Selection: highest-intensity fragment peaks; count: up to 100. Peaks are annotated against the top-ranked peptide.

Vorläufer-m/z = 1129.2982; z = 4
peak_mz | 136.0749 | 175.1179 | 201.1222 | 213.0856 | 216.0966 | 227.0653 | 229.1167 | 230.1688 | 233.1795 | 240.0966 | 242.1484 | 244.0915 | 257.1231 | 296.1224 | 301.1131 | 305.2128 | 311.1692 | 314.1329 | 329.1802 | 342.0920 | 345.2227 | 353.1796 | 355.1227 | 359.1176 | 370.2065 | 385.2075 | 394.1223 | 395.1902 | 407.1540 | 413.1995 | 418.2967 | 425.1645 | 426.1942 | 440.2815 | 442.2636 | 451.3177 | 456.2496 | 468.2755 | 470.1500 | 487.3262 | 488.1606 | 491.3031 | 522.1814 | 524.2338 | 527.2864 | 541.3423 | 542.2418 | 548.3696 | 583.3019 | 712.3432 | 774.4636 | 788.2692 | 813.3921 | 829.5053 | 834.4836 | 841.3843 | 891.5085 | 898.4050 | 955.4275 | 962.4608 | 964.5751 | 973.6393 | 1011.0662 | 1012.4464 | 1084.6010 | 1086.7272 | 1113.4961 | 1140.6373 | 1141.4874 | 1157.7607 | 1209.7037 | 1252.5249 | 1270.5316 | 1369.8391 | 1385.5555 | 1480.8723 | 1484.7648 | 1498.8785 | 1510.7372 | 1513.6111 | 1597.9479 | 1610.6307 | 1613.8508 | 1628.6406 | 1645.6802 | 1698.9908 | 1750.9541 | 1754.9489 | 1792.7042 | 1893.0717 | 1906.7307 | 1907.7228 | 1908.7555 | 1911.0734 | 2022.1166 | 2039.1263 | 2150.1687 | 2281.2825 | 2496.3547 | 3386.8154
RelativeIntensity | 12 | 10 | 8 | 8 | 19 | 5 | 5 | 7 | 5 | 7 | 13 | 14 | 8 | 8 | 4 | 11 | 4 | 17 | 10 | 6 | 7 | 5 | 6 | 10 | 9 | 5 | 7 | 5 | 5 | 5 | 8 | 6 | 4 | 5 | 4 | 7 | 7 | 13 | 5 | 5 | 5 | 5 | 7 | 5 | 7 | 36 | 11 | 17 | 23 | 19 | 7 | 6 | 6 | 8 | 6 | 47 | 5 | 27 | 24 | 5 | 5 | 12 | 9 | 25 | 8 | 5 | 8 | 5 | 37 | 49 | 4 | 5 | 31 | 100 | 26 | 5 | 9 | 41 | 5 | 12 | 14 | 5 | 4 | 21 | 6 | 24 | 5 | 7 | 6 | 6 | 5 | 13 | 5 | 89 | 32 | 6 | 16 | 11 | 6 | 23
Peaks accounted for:
175.1179,y1
345.2227,y3
541.3423,y5
973.6393,y6
487.3262,y6^2+
1086.7272,y7
1157.7607,y8
1369.8391,y10
1498.8785,y11
1597.9479,y12
1698.9908,y13
1911.0734,y15
2039.1263,y16
1140.6373,y18^2+
468.2755,b1
583.3019,b2
712.3432,b3
841.3843,b4
898.4050,b5
955.4275,b6
1012.4464,b7
1141.4874,b8
1270.5316,b9
1385.5555,b10
1513.6111,b11
1628.6406,b12
1906.7307,b14
1480.8723,y11-H2O
1893.0717,y15-H2O
2022.1166,y16-NH3
1011.0662,y16-H2O^2+
2150.1687,y17-NH3
1252.5249,b9-H2O
1610.6307,b12-H2O
440.2815,a1
813.3921,a4
1113.4961,a8
201.1222,internal-LS
213.0856,internal-PD
216.0966,internal-SQ
229.1167,internal-DL
242.1484,internal-QL
244.0915,internal-DQ
257.1231,internal-QQ
296.1224,internal-PDT-H2O
301.1131,internal-EGGG
311.1692,internal-LSQ-H2O
314.1329,internal-PDT
329.1802,internal-LSQ
359.1176,internal-DQD
370.2065,internal-QLQ
394.1223,internal-DYD
407.1540,internal-QDY
413.1995,internal-PDTV
442.2636,internal-LSQL
488.1606,internal-EDQD
522.1814,internal-DQDY
542.2418,internal-PDTVE
829.5053,internal-PDAIK[+304.2071]
136.0749,immonium Y
305.2128,cleaved tag
Sequence: [+304.2071]-YDEEGGGEEDQDYDLSQLQQPDTVEPDAIK[+304.2071]PVGIR (confidence 90%)
Mods: a TMTpro tag on the N-terminus and a TMTpro tag on K30
Mass error: -6.0 ppm
Intensity explained: 79%
Cleavages seen: 26 of 34
Source protein: Cadherin-2 (Cdh2, P15116)
Location: 773-807
Organism: Mus musculus
Order not fixed by the main ion series: Y13-D14, L15-Q17, L18-Q19, P21-D22, P26-D27, P31-V32, G33-I34

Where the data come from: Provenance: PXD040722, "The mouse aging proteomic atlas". The sample is from Mus musculus. Digest: trypsin. The peptides were measured on Orbitrap Fusion Lumos.